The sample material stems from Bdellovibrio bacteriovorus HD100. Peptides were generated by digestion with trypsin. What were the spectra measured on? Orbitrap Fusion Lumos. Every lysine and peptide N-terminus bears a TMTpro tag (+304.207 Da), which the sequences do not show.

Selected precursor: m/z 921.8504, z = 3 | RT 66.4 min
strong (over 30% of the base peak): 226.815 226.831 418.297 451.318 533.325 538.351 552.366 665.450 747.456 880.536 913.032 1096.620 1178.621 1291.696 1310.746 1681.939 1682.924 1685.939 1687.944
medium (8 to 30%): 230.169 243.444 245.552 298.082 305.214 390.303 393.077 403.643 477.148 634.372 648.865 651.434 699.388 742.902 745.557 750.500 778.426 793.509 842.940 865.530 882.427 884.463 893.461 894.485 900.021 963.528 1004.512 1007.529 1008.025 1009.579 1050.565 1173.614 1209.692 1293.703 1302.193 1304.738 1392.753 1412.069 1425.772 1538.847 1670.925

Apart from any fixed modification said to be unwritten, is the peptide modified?
No.

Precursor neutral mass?
In daltons, 2762.529, from (m/z − 1.00728) × 3.

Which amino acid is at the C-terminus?
Lysine, i.e. K.

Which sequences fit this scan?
{"EKGQMNTSAETIDVLSK": "99%"}

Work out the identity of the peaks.
305.214 [intact tag], 451.318 [y1], 538.351 [y2], 648.865 [b6++], 651.434 [y3], 699.388 [b7++], 742.902 [b8++], 750.500 [y4], 778.426 [b9++], 842.940 [b10++], 865.530 [y5], 884.463 [b11-H2O++], 893.461 [b11++], 1007.529 [b13++], 1008.025 [b13++ M+1]
Likely co-fragmented peptide: IDTLSESQLTK [z=2] - 533.325 [b2], 552.366 [y2], 634.372 [b3], 665.450 [y3], 747.456 [b4], 793.509 [y4], 880.536 [y5], 963.528 [b6], 1009.579 [y6], 1050.565 [b7], 1096.620 [y7], 1178.621 [b8], 1209.692 [y8], 1291.696 [b9], 1310.746 [y9], 1392.753 [b10], 1425.772 [y10]